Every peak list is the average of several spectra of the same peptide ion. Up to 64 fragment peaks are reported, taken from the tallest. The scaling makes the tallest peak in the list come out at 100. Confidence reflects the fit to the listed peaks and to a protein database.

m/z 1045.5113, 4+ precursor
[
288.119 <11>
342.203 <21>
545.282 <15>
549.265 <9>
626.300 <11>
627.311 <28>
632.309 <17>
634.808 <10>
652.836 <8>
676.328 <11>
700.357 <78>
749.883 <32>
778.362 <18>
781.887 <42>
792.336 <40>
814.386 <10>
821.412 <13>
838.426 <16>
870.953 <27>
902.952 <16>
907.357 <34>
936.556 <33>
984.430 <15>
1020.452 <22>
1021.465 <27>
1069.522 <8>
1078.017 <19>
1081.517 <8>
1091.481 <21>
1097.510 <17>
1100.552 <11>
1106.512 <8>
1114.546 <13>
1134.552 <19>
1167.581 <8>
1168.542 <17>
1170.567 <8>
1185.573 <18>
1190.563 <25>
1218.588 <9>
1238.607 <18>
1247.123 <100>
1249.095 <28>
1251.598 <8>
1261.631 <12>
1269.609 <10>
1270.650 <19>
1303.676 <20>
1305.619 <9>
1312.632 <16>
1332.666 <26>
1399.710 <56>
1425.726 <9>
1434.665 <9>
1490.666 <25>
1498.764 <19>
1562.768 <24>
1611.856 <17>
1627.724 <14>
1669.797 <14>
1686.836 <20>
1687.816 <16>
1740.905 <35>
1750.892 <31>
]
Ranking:
  QLGVMDHGYLATTEGLPQIIAELTHGGADVALDC(cam)SGNAAGR (0.90)
Modified residues: carbamidomethylation on C34 | Molecular formula: C177H284N52O61S2 | Calculated monoisotopic mass: 4178.0161 Da | Backbone bonds with an ion: 17 of 40 | Protein: Uncharacterized zinc-type alcohol dehydrogenase-like protein YphC (yphC, P77360) | Location: 217-257
Marked peaks: internal-TEG (288.12), y6 (545.28), b10-NH3++ (549.27), b6-H2O (626.30), y7 (632.31), b12-H2O++ (634.81), b14-H2O++ (749.88), b15-H2O++ (778.36), y8 (792.34), y17++ (814.39), y9 (907.36), b9-NH3 (984.43), y10 (1020.45), y21++ (1021.47), b20++ (1069.52), y22++ (1078.02), y11 (1091.48), b10-NH3 (1097.51), b10 (1114.55), y23++ (1134.55), b11-H2O (1167.58), b11-NH3 (1168.54), b11 (1185.57), y12 (1190.56), y25-NH3++ (1238.61), y25++ (1247.12), b12-NH3 (1269.61), y26++ (1303.68), y13 (1305.62), y16 (1490.67), y17 (1627.72), b16-NH3 (1669.80), b16 (1686.84), b16 M+1 (1687.82)

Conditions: This one is from Escherichia coli. Fragmentation: HCD.